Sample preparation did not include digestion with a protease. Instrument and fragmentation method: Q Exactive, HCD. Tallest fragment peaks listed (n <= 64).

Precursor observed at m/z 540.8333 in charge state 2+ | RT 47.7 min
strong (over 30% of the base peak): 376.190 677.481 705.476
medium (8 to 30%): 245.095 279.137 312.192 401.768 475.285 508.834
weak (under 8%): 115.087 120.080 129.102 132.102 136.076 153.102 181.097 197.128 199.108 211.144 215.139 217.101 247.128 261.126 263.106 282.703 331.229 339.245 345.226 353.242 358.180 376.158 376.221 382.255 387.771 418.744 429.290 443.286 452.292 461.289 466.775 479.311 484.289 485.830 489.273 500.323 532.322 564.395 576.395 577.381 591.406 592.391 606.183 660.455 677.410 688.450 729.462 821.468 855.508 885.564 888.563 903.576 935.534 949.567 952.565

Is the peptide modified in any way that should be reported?
Yes, modified as follows: oxidation on M8.

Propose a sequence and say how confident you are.
KPRPIIPM[Oxidation]L
ID confidence: 0.99
Alternative assignments: nothing close

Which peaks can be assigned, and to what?
m/z 705.476: b(6)
m/z 376.190: y(3)
m/z 677.481: a(6)
m/z 245.095: internal PM[Oxidation]
m/z 508.834: prec-CH4SO++
m/z 312.192: y(3)-CH4SO
m/z 475.285: b(8)++
m/z 401.768: b(7)++
m/z 279.137: y(2)
m/z 952.565: y(8)
m/z 688.450: b(6)-NH3
m/z 592.391: b(5)
m/z 353.242: b(6)++
m/z 132.102: y(1)
m/z 888.563: y(8)-CH4SO
m/z 949.567: b(8)
m/z 577.381: internal PRPII
m/z 382.255: b(3)
m/z 211.144: internal PI
m/z 532.322: prec-NH3++
m/z 564.395: a(5)
m/z 215.139: y(2)-CH4SO
m/z 885.564: b(8)-CH4SO
m/z 261.126: y(2)-H2O
m/z 489.273: y(4)
m/z 935.534: y(8)-NH3
m/z 217.101: internal PM[Oxidation]-CO
m/z 855.508: y(7)
m/z 358.180: y(3)-H2O
m/z 479.311: b(4)
m/z 466.775: b(8)-NH3++

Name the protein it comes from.
Lysine-specific demethylase 4B (KDM4B, O94953), residues 521 to 529.

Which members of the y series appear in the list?
y1, y2, y3, y4, y7 and y8.

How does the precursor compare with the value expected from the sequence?
With a calculated m/z of 540.8335, the error comes to -0.4 ppm.